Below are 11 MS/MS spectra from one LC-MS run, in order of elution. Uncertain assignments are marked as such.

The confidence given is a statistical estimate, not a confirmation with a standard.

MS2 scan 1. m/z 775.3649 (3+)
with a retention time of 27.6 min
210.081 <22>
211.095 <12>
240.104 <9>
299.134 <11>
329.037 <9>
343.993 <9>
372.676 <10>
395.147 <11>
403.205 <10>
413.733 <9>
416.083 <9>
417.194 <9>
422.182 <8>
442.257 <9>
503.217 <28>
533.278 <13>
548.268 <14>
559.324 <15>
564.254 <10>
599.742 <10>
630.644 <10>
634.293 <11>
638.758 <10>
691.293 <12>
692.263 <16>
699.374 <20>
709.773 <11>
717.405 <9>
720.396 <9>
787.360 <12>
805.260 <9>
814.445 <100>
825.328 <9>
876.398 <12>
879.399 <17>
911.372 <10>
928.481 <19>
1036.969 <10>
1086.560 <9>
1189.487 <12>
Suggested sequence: EHANIDAQSGSQASNPSATVSPR [60%]
Fragment annotation: {"299.134": "internal SNP", "559.324": "y5", "699.374": "y7-H2O", "814.445": "y8", "879.399": "b8", "928.481": "y9", "1086.560": "y11"}

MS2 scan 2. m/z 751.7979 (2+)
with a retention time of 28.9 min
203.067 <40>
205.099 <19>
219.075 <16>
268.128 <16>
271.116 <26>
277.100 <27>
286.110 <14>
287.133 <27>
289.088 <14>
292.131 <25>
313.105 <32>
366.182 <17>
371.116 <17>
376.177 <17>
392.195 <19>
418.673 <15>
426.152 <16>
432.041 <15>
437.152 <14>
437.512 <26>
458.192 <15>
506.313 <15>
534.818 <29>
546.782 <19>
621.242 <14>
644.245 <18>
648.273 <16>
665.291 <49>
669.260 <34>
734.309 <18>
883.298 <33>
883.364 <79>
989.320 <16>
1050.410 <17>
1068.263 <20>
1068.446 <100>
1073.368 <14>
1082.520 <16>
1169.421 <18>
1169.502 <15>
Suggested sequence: DSMTGQMSGESNMK [90%]
Modified residues: none | Theoretical neutral mass: 1501.5847 Da | Intensity explained: 37% | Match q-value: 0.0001
Fragment annotation: {"203.067": "b2", "287.133": "internal TGQ", "392.195": "y3", "648.273": "y6-NH3", "665.291": "y6", "734.309": "y7-H2O", "883.364": "y8", "1068.446": "y10", "1169.502": "y11"}

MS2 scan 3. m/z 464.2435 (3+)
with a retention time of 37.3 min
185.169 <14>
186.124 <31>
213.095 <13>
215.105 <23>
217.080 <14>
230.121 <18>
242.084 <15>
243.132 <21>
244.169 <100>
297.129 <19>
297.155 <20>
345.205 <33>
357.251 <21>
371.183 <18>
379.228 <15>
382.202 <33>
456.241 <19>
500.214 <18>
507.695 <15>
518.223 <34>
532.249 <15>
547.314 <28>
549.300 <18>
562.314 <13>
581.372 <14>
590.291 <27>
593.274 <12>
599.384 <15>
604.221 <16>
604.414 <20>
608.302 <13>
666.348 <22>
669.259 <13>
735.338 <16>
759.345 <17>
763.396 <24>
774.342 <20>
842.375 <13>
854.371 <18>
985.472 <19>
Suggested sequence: FQDTDGKELLPK [90%]
Modified residues: none | Theoretical neutral mass: 1389.7140 Da | Intensity explained: 22% | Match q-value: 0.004
Fragment annotation: {"244.169": "y2", "357.251": "y3", "549.300": "y10-H2O^2", "581.372": "y5-H2O", "599.384": "y5", "774.342": "b7-H2O"}

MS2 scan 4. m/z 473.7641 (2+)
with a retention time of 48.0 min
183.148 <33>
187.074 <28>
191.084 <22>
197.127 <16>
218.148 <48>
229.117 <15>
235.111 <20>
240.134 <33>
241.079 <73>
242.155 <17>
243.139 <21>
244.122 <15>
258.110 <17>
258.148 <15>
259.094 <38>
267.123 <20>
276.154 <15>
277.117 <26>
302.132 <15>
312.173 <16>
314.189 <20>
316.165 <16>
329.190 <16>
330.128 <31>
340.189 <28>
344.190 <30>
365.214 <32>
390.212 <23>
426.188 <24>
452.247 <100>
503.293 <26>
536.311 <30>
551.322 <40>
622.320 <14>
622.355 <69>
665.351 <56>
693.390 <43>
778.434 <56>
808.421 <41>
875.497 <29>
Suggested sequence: APLEFIEK [99%]
Modified residues: none | Theoretical neutral mass: 945.5171 Da | Intensity explained: 16% | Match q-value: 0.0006
Fragment annotation: {"258.148": "y2-H2O", "276.154": "y2", "536.311": "y4", "665.351": "y5", "778.434": "y6", "875.497": "y7"}

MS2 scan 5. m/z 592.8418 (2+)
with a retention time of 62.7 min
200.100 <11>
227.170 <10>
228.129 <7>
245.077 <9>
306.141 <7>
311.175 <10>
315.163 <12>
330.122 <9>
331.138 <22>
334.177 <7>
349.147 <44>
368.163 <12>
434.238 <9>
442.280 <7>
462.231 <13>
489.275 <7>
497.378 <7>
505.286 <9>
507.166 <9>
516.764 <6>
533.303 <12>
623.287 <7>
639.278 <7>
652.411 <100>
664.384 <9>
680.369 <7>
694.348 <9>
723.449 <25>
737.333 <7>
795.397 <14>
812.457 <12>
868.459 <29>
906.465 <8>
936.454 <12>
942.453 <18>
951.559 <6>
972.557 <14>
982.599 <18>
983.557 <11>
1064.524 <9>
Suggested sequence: FSNLAPLGIPR [90%]
Modified residues: none | Theoretical neutral mass: 1183.6713 Da | Intensity explained: 41% | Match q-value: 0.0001
Fragment annotation: {"315.163": "internal SNL", "331.138": "b3-H2O", "349.147": "b3", "434.238": "a4", "442.280": "y4", "462.231": "b4", "652.411": "y6", "723.449": "y7"}

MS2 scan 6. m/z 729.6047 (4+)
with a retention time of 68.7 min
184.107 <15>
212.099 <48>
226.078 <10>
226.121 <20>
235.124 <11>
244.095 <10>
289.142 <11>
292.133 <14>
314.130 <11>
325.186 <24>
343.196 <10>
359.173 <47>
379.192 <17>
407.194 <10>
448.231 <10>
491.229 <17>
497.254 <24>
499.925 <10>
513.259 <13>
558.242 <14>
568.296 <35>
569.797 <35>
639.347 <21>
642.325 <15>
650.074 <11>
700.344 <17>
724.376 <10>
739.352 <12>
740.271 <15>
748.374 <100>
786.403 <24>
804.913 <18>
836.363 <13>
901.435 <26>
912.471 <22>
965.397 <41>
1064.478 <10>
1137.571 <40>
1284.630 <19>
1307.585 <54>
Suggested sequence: LTQPQAFDYNEIPNFPQSTVQGHAGR [90%]
Modified residues: none | Theoretical neutral mass: 2914.3998 Da | Intensity explained: 51% | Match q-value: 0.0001
Fragment annotation: {"325.186": "b3-H2O", "343.196": "b3", "359.173": "internal PNF", "448.231": "y9-NH3^2", "497.254": "y5", "639.347": "b6", "724.376": "y7", "748.374": "y14^2", "786.403": "b7", "804.913": "y15^2", "901.435": "b8", "912.471": "y9", "1137.571": "y11", "1284.630": "y12", "1307.585": "b11"}

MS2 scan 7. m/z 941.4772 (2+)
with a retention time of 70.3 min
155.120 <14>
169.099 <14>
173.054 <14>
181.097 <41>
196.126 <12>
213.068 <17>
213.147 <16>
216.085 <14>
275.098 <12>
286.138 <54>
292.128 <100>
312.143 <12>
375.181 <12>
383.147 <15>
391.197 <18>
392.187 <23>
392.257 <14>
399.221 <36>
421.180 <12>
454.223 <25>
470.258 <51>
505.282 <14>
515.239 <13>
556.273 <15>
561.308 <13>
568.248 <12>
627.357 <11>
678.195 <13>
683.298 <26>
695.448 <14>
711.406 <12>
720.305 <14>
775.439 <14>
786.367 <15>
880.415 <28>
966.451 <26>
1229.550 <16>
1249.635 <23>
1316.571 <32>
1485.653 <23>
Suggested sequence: YQVIEGIISPVNDSYGK [90%]
Modified residues: none | Theoretical neutral mass: 1880.9520 Da | Intensity explained: 33% | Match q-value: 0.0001
Fragment annotation: {"292.128": "b2", "391.197": "b3", "399.221": "internal VIEG", "470.258": "internal QVIE", "683.298": "y6", "966.451": "y9", "1249.635": "y12"}

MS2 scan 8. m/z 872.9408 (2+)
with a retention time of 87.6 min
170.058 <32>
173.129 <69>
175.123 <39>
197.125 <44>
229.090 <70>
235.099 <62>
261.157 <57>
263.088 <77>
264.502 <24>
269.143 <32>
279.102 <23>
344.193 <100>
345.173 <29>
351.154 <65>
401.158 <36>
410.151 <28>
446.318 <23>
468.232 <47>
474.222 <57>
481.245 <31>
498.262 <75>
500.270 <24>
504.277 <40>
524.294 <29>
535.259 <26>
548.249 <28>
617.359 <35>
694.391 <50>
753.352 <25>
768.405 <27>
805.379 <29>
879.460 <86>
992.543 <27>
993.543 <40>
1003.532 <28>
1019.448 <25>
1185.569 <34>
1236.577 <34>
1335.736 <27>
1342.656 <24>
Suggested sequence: MMFPVFLGQPVPPER [90%]
Modified residues: none | Theoretical neutral mass: 1743.8841 Da | Intensity explained: 32% | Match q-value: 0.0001
Fragment annotation: {"263.088": "b2", "344.193": "internal FPV", "410.151": "b3", "481.245": "y4-NH3", "498.262": "y4", "694.391": "y6", "753.352": "b6", "879.460": "y8", "992.543": "y9", "1335.736": "y12"}

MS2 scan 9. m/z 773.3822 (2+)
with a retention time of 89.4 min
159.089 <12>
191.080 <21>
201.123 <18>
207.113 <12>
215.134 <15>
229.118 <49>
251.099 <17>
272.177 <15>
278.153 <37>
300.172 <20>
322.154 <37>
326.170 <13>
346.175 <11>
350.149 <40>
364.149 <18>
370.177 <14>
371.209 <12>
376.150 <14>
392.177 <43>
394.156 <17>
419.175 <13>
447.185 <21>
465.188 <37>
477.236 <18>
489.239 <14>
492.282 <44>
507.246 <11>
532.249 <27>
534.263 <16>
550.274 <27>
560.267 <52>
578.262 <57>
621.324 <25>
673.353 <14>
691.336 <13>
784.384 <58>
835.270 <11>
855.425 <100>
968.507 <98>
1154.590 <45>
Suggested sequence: LDYWLAYETIMK [99%]
Modified residues: none | Theoretical neutral mass: 1544.7585 Da | Intensity explained: 66% | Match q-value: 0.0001
Fragment annotation: {"159.089": "imm. W", "201.123": "a2", "229.118": "b2", "278.153": "y2", "322.154": "internal YW-CO", "346.175": "internal TIM", "350.149": "internal YW", "364.149": "internal AYE", "376.150": "internal YET-H2O", "392.177": "b3", "394.156": "internal YET", "492.282": "y4", "507.246": "internal YETI", "578.262": "b4", "621.324": "y5", "691.336": "b5", "784.384": "y6", "855.425": "y7", "968.507": "y8", "1154.590": "y9"}

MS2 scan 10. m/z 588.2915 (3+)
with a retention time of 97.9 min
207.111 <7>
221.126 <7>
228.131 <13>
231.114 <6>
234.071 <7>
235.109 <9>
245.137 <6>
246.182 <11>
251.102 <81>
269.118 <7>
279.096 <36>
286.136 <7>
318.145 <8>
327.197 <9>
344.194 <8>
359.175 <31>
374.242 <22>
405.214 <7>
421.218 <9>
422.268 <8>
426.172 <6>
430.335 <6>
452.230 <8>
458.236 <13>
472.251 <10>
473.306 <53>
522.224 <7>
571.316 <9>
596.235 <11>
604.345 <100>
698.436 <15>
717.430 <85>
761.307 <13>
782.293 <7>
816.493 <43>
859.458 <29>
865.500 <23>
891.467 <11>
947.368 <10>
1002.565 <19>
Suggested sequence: DYFSTFGEVLMVQVK [99%]
Modified residues: none | Theoretical neutral mass: 1761.8648 Da | Intensity explained: 71% | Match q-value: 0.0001
Fragment annotation: {"207.111": "internal FS-CO", "231.114": "internal MV", "235.109": "internal FS", "246.182": "y2", "251.102": "a2", "279.096": "b2", "286.136": "internal GEV", "359.175": "internal MVQ", "374.242": "y3", "426.172": "b3", "473.306": "y4", "596.235": "b5-H2O", "604.345": "y5", "717.430": "y6", "761.307": "b6", "816.493": "y7", "947.368": "b8", "1002.565": "y9"}

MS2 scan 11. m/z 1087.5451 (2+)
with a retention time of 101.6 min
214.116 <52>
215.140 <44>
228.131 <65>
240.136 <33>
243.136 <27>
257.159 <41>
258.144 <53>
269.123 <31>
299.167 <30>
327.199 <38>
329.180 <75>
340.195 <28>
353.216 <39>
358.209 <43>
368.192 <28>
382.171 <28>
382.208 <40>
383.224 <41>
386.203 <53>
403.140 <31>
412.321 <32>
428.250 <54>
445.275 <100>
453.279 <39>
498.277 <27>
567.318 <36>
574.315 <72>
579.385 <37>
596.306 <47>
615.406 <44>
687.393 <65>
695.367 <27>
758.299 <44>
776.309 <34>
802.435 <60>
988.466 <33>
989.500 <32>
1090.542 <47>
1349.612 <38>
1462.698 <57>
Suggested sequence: GAGVTLNVLEMTADDLENALK [90%]
Modified residues: none | Theoretical neutral mass: 2173.0936 Da | Intensity explained: 51% | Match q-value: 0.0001
Fragment annotation: {"228.131": "internal AGV", "258.144": "internal GVT", "299.167": "internal NAL", "327.199": "internal LNV", "329.180": "internal TLN", "368.192": "b5-H2O", "386.203": "b5", "403.140": "internal TADD", "428.250": "y4-NH3", "445.275": "y4", "574.315": "y5", "596.306": "b7-NH3", "687.393": "y6", "695.367": "b8-NH3", "802.435": "y7", "1349.612": "y12", "1462.698": "y13"}

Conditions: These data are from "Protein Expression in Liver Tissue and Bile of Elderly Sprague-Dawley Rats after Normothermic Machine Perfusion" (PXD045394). Derived from Rattus norvegicus. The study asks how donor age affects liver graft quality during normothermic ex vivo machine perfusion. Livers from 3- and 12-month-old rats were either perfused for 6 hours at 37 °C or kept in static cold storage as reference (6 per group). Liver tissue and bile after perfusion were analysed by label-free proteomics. Sample conditions: strain: Sprague-Dawley; material: liver tissue. Digestion of the proteins employed trypsin. Mass spectrometer: impact II.